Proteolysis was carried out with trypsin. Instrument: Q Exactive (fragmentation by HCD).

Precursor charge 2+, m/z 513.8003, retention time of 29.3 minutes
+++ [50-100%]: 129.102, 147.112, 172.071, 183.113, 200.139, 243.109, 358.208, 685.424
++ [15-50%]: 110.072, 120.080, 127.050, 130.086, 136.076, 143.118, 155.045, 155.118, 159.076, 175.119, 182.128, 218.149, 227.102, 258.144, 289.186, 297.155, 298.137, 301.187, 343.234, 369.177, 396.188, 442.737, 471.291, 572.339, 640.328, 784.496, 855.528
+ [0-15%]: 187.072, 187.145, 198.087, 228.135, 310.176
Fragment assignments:
y(1)-H2O	129.102
y(1)-NH3	130.086
y(1)	147.112
b(2)-NH3	155.045
b(2)	172.071
b(3)	243.109
y(3)	301.187
y(4)	358.208
y(5)	471.291
y(6)	572.339
y(7)	685.424
y(8)	784.496
y(9)	855.528
Possible sequences:
1. GNAVLTLGPGK 0.99
Chemical formula: C45H79N13O14 | Mass error: -0.9 ppm | Matched intensity: 50% | Cleavages seen: 8 of 10 | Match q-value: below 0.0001 | Residues whose order the peaks leave open: G1-N2, P9-G10